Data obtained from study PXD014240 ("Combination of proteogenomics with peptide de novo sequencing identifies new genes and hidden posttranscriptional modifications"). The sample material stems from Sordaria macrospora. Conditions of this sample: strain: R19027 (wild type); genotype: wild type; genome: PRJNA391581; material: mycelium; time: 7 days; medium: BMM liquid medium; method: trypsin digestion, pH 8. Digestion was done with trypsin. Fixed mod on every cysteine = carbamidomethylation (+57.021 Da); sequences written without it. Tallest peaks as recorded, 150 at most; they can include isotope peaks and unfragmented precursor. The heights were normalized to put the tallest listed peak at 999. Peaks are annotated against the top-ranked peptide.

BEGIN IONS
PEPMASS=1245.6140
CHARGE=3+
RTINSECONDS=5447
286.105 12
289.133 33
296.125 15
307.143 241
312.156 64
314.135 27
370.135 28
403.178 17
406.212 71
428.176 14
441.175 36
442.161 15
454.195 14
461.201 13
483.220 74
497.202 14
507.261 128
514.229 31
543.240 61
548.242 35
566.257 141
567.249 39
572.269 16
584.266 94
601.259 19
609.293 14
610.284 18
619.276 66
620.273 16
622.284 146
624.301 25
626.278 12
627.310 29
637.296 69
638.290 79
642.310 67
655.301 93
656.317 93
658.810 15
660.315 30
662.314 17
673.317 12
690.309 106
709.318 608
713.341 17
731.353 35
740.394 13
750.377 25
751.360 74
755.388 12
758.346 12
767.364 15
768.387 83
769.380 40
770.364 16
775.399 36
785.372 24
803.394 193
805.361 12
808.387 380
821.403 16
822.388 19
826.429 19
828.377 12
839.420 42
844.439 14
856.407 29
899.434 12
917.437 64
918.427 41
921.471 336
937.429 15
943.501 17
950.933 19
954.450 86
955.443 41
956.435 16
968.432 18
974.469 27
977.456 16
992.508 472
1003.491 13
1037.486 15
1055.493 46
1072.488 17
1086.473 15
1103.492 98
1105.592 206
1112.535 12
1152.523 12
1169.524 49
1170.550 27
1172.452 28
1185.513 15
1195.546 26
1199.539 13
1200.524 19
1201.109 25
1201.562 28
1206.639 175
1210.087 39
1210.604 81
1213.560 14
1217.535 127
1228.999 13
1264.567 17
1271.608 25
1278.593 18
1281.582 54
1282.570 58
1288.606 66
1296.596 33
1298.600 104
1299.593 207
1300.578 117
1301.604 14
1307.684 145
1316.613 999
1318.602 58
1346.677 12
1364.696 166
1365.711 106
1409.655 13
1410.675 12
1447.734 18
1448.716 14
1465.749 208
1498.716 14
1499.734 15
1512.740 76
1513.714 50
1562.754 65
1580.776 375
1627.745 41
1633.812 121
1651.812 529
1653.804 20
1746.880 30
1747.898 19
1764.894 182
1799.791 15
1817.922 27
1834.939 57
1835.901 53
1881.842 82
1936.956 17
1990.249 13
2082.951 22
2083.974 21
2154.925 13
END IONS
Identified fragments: y2 +CK 307.143; y3 +V 406.212; y4 +T 507.261; y5 +D 622.284; y6 +S 709.318; y7 +V 808.387; y8 +L 921.471; y9 +A 992.508; y10 +L 1105.592; y11 +T 1206.639; y12 +T 1307.684; y13 +G 1364.696; y14 +T 1465.749; y15 +D 1580.776; y16 +A 1651.812; y16++ 826.429; y17 +I 1764.894; y19 +TA 1936.956; y24++ 1210.087; b4 461.201; b5 +S 548.242; b6 +A 619.276; b7 +A 690.309; b8 +I 803.394; b9 +N 917.437; b10 +G 974.469; b11 +E 1103.492; b12 +N 1217.535; b13 +V 1316.613; b15 +PV 1512.740; b16 +D 1627.745; y2-H2O 289.133; y13-H2O 1346.677; y14-H2O 1447.734; y14-NH3 1448.716; y15-H2O 1562.754; y16-H2O 1633.812; y17-H2O 1746.880; y18-H2O 1817.922; y24-H2O++ 1201.109; b6-H2O 601.259; b8-H2O 785.372; b9-H2O 899.434; b11-NH3 1086.473; b12-H2O 1199.539; b12-NH3 1200.524; b13-H2O 1298.600; b13-NH3 1299.593; b19-H2O 1881.842; a7 662.314; a8 775.399; internal PSE-H2O 296.125; internal PVD 312.156; internal PSE 314.135; internal PVDGN 483.220; internal PSESAA 543.240; internal PVDGNT 584.266; b6 iso1 620.273; y17-H2O iso1 1747.898
Best hit: FPSESAAINGENVPVDGNTAIADTGTTLALVSDTVCK, 99%
Modified residues: only the fixed ones | Elemental formula: C158H256N42O60S | Calculated mass: 3733.7993 Da | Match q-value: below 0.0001 | Source protein: Peptidase A1 domain-containing protein (SMACR_07843, A0A8S8ZLD4) | Species: Sordaria macrospora | Order taken from the database: F1-E4, P14-V15, G17-N18, T19-A20, C36-K37